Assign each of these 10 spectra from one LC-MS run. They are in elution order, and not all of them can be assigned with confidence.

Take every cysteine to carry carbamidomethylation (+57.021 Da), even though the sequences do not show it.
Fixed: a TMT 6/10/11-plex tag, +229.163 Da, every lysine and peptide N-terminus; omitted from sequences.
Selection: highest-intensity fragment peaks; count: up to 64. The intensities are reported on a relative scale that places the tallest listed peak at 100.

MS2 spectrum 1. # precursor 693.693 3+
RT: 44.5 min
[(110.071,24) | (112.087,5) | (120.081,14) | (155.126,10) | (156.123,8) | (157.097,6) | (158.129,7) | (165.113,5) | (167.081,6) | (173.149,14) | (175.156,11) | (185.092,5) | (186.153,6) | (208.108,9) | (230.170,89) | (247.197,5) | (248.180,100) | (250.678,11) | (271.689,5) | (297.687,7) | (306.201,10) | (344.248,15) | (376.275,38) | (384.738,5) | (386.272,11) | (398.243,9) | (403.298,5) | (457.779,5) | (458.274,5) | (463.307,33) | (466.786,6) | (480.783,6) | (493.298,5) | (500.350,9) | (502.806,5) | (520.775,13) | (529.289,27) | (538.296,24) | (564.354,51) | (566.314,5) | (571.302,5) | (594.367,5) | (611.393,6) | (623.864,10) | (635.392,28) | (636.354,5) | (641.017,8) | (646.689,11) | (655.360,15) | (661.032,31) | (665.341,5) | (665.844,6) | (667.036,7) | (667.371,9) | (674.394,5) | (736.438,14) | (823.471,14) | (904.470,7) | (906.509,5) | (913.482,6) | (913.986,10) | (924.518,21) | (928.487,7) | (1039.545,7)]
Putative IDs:
1. RRS(ph)PSFDTSTATSK, high
Labelled peaks: imm(R-17) (112.087), imm(F) (120.081), intact tag (230.170), b2^2 (271.689), b3-98^2 (306.201), y1 (376.275), b1 (386.272), b5-98^2 (398.243), y2 (463.307), b7-98^2 (529.289), y3 (564.354), b3-98 (611.393), y4 (635.392), parent-98^3 (661.032), y5 (736.438), y6 (823.471), y7-18 (906.509), y7 (924.518), y8 (1039.545)

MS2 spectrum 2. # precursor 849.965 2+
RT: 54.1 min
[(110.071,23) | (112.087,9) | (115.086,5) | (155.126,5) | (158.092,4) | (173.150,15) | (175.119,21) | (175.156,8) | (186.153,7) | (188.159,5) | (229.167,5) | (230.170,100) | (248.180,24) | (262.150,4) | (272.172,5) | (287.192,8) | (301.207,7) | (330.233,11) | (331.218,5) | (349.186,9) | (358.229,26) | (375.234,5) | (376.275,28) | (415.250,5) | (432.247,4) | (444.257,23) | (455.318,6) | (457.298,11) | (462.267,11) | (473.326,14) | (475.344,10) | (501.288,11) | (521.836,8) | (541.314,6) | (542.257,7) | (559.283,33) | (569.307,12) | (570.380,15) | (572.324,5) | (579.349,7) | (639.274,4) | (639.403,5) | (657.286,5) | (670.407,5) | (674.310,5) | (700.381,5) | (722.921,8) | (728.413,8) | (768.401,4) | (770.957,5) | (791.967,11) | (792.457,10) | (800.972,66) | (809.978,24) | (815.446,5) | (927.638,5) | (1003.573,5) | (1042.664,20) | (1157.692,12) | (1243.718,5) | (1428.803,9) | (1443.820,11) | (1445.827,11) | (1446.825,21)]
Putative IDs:
1. QVLKDDS(ph)LSR, high
Labelled peaks: imm(R-17) (112.087), y1-17 (158.092), y1 (175.119), intact tag (230.170), y2 (262.150), a1 (330.233), b1 (358.229), y3 (375.234), y4-98 (444.257), b2 (457.298), b5^2 (521.836), y5-98 (559.283), b3 (570.380), b6^2 (579.349), b8-98^2 (670.407), y6-98 (674.310), parent-98^2 (800.972), b4 (927.638), b5 (1042.664), b6 (1157.692), y9-98 (1243.718)

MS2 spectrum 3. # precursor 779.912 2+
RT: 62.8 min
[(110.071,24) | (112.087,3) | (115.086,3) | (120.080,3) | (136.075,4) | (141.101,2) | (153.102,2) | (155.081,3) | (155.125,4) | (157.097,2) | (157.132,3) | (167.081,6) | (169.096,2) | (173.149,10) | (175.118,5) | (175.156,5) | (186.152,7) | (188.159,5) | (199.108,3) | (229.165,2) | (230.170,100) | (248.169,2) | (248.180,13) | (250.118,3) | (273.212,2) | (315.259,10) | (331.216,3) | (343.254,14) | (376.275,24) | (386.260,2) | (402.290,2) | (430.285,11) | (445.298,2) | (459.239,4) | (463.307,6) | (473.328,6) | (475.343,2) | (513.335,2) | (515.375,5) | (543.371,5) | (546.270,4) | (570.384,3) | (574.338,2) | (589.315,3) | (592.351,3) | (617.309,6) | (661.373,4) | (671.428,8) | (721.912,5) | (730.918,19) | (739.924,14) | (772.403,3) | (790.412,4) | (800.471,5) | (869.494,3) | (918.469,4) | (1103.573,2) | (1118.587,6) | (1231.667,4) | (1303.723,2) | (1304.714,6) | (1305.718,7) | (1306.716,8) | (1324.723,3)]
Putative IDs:
1. LSLQES(ph)ESK, high
Labelled peaks: intact tag (230.170), a1 (315.259), b1 (343.254), y1 (376.275), a2 (402.290), b2 (430.285), y2-18 (445.298), y2 (463.307), a3 (515.375), b3 (543.371), y3-18 (574.338), y3 (592.351), y4-98 (661.373), b4 (671.428), parent-98^2 (730.918), y5-98 (790.412), b5 (800.471), b6-98 (869.494), y6-98 (918.469), y8-98 (1118.587)

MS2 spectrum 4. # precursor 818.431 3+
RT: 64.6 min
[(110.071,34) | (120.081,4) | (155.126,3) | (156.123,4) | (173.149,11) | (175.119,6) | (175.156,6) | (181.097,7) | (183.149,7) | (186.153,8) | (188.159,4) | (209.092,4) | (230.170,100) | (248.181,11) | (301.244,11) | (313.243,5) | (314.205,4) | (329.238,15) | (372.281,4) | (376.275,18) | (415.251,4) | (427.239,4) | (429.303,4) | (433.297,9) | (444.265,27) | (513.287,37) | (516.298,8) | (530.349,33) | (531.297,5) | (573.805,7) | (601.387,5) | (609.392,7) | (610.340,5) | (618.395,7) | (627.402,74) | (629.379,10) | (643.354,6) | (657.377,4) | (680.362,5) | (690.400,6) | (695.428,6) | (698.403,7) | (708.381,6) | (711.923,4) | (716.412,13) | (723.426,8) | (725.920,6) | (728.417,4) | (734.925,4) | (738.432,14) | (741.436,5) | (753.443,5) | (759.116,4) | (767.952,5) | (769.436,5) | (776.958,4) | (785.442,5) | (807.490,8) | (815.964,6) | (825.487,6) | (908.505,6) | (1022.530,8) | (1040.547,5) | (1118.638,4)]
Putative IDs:
1. VDS(ph)PLPSDKAPT(ph)PPGK, fairly high
2. VDSPLPS(ph)DKAPT(ph)PPGK, very low
Labelled peaks for the first candidate: intact tag (230.170), a1 (301.244), y4^2 (314.205), b1 (329.238), y1 (376.275), int KA (429.303), y2 (433.297), b2 (444.265), b3-98 (513.287), y3 (530.349), y4-18 (609.392), b4-98 (610.340), y8-98^2 (618.395), y4 (627.402), int PSDK (657.377), b9-98^2 (690.400), b5-98 (723.426), b10-98^2 (725.920), int PSDKA (728.417), y11-98^2 (767.952), y6-98 (807.490), b8-98 (1022.530)

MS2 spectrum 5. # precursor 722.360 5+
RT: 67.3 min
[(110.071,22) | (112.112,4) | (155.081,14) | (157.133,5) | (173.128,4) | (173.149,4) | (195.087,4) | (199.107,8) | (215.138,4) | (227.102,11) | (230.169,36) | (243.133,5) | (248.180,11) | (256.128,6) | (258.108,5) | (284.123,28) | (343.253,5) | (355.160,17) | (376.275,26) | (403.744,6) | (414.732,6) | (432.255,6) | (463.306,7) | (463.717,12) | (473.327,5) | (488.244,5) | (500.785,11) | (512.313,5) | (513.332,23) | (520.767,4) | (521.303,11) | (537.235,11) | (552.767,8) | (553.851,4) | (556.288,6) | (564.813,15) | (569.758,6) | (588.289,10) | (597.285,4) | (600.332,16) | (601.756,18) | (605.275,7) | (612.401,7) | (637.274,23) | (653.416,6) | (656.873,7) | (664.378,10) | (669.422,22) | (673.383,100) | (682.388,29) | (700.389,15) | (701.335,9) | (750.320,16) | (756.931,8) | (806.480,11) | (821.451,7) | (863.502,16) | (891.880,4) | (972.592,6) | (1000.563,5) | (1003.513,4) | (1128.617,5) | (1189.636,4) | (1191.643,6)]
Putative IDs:
1. RGS(ph)TSGAM(ox)EAPEPGEALELSLAGAHGHGVHK, low
2. RGSTS(ph)GAM(ox)EAPEPGEALELSLAGAHGHGVHK, very low
3. RGST(ph)SGAM(ox)EAPEPGEALELSLAGAHGHGVHK, very low
Labelled peaks for the first candidate: imm(H) (110.071), int PG (155.081), int HG (195.087), int PE-28 (199.107), int LE-28 (215.138), int PE (227.102), intact tag (230.169), int LE (243.133), int GEA (258.108), int EPG (284.123), int PGEA (355.160), y1 (376.275), y5^2 (403.744), b7-98^2 (414.732), y6^2 (432.255), b7^2 (463.717), b8-98^2 (488.244), y7^2 (500.785), b3-98 (512.313), y2 (513.332), b8^2 (537.235), b9-98^2 (552.767), y9^2 (564.813), b10-98^2 (588.289), int PGEALE (597.285), y10^2 (600.332), b9^2 (601.756), y3 (612.401), b10^2 (637.274), y11^2 (656.873), y4 (669.422), y12^2 (700.389), b12-98^2 (701.335), b12^2 (750.320), y13^2 (756.931), y5 (806.480), y14^2 (821.451), y6 (863.502), b15^2 (891.880), y7 (1000.563), y9 (1128.617)

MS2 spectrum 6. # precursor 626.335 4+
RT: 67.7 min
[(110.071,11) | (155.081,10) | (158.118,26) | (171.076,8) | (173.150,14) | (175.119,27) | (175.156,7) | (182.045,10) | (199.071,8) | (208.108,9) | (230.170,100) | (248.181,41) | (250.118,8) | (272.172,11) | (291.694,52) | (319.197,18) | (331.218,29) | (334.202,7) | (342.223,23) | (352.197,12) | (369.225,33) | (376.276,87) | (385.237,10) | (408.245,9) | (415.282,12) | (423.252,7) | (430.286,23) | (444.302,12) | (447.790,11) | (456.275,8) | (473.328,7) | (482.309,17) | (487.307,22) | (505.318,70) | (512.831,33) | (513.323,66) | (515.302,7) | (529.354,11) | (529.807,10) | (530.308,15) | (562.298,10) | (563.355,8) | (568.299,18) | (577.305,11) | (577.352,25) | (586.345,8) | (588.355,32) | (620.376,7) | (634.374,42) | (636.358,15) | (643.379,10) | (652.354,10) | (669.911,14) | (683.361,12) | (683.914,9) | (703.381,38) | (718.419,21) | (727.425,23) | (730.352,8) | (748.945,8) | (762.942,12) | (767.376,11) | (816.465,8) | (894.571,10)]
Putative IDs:
1. TLS(ph)PGKENVSALDM(ox)EK, high
Labelled peaks: intact tag (230.170), b1 (331.218), y1 (376.276), b2 (444.302), y2-18 (487.307), y2 (505.318), b6-98^2 (512.831), b3-98 (513.323), b7-98^2 (577.352), y3-64 (588.355), b8-98^2 (634.374), y3 (652.354), b8^2 (683.361), b9-98^2 (683.914), y4-64 (703.381), b10-98^2 (727.425), b11-98^2 (762.942), y4 (767.376), y5-64 (816.465)

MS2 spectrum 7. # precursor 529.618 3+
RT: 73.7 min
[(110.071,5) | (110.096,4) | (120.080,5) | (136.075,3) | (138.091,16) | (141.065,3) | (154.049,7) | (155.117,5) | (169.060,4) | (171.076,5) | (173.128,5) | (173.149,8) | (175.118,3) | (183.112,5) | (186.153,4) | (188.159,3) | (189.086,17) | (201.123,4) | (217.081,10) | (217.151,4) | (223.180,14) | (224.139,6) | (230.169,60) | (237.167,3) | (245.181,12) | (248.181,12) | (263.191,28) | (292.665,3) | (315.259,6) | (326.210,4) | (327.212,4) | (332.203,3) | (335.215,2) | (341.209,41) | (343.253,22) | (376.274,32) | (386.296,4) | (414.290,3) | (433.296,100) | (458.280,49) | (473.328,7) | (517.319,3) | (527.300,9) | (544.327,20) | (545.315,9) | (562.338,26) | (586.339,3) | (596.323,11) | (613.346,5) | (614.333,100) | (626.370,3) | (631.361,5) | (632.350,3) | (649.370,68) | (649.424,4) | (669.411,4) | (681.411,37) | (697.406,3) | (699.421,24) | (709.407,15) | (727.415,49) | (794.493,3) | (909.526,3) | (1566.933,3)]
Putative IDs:
1. LDSS(ph)IISEGK, fairly high
Labelled peaks: int IS-28 (173.128), int IS-18 (183.112), int SE-28 (189.086), int IS (201.123), int SE (217.081), y2^2 (217.151), intact tag (230.169), a1 (315.259), b1 (343.253), y1 (376.274), y2 (433.296), b2 (458.280), a3 (517.319), b3-18 (527.300), y3-18 (544.327), b3 (545.315), y3 (562.338), b4-98 (614.333), y4-18 (631.361), y4 (649.370), b5-98 (727.415)

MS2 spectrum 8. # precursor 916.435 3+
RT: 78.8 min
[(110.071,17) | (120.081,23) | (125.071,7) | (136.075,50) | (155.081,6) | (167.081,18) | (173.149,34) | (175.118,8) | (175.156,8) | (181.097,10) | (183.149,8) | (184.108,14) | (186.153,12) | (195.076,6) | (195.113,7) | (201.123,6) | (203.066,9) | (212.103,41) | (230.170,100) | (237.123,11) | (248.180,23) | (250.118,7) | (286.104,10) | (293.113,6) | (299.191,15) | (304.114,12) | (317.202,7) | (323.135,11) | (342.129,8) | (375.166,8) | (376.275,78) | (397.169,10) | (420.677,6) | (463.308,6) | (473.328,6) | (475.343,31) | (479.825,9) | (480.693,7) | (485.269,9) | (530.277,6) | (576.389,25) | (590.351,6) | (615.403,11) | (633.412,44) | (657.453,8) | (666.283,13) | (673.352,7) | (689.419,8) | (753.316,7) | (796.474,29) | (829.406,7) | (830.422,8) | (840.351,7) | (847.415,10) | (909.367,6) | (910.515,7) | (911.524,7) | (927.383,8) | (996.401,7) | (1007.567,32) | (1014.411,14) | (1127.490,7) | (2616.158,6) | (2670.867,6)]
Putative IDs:
1. S(ph)WTSSSSLSDTYEPNYGTVK, fairly high
2. SWT(ph)SSSSLSDTYEPNYGTVK, very low
Labelled peaks for the first candidate: imm(Y) (136.075), int PN-28 (184.108), int SL (201.123), int SD (203.066), int PN (212.103), intact tag (230.170), int SDT-18 (286.104), int YE (293.113), int SDT (304.114), int WTS (375.166), y1 (376.275), b1 (397.169), y2 (475.343), b2-98 (485.269), y3 (576.389), y4-18 (615.403), y4 (633.412), b3-18 (666.283), b4-98 (673.352), b4-18 (753.316), y5 (796.474), b5-18 (840.351), b6-98 (847.415), y6 (910.515), y6 iso1 (911.524), b6-18 (927.383), y7 (1007.567), b7-18 (1014.411), b8-18 (1127.490)

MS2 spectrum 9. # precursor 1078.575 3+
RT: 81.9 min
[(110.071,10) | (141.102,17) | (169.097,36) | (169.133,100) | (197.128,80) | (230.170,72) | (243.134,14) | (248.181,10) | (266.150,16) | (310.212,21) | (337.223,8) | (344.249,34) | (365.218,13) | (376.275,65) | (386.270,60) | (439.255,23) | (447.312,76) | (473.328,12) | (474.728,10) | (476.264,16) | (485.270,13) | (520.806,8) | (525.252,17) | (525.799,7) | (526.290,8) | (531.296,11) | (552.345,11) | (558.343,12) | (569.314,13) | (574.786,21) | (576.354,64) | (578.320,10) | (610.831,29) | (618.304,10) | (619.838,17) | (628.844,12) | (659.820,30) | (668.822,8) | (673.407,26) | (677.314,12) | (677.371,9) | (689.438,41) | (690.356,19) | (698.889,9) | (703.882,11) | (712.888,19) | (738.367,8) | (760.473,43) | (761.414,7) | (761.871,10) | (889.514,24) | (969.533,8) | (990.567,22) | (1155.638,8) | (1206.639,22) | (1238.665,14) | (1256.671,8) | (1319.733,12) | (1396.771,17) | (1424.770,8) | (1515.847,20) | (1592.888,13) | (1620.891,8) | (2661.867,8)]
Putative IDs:
1. RPSTSQT(ph)VSTPAPVPVIESTEAIEAK, low
2. RPS(ph)TSQTVSTPAPVPVIESTEAIEAK, very low
3. RPSTS(ph)QTVSTPAPVPVIESTEAIEAK, very low
4. RPST(ph)SQTVSTPAPVPVIESTEAIEAK, very low
Labelled peaks for the first candidate: int PA-28 (141.102), int PA (169.097), int PV-28 (169.133), int PV (197.128), intact tag (230.170), int IE (243.134), int PAP (266.150), int PVI (310.212), int PAPV (365.218), y1 (376.275), b1 (386.270), int PVIE (439.255), y2 (447.312), b7-98^2 (485.270), b7-18^2 (525.252), int PVIES (526.290), b3-18 (552.345), y3-18 (558.343), b8-18^2 (574.786), y3 (576.354), b9-98^2 (578.320), b9-18^2 (618.304), b10-98^2 (628.844), b10-18^2 (668.822), b11-98^2 (677.371), y4 (689.438), b12-98^2 (712.888), y5 (760.473), b13-98^2 (761.414), b12^2 (761.871), y6 (889.514), b7-98 (969.533), y7 (990.567), b9-98 (1155.638), y9 (1206.639), b10-98 (1256.671), y10 (1319.733), b12-98 (1424.770), y12 (1515.847), b14-98 (1620.891)

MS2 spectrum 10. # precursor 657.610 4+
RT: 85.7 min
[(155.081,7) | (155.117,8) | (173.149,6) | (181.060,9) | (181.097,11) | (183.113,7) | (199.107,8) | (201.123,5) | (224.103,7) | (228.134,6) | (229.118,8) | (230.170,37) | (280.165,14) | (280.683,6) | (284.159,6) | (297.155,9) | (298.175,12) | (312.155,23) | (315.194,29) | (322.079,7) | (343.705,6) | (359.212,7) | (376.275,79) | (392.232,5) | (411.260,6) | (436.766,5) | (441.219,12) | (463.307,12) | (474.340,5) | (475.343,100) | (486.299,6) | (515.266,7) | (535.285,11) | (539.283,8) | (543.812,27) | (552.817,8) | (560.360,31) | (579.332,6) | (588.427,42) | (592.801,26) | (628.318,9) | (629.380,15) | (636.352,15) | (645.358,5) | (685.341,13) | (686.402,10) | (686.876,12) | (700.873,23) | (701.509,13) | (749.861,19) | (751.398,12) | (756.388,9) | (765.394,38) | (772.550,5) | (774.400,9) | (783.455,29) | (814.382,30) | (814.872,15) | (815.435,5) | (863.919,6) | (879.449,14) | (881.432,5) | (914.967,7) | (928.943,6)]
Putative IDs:
1. ES(ph)SKVDANEEVEALIVK, low
2. ESS(ph)KVDANEEVEALIVK, low
Labelled peaks for the first candidate: int EV-28 (201.123), int EV (229.118), intact tag (230.170), b1 (359.212), y1 (376.275), b4-98^2 (436.766), y2 (475.343), b5-98^2 (486.299), b3-98 (515.266), b5^2 (535.285), b6-98^2 (543.812), b7-98^2 (579.332), y3 (588.427), b6^2 (592.801), b7^2 (628.318), b8-98^2 (636.352), b8^2 (685.341), b9-98^2 (700.873), y4 (701.509), b9^2 (749.861), b10-98^2 (765.394), y5 (772.550), b10^2 (814.382), b11^2 (863.919), b12-98^2 (879.449), b13-98^2 (914.967)

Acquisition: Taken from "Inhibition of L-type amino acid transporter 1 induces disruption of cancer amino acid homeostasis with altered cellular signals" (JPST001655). Sample: Homo sapiens. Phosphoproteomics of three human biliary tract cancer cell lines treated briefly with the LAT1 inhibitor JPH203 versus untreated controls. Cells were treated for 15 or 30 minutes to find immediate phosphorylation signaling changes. The peptides come from proteins digested with trypsin. Instrument: Q Exactive.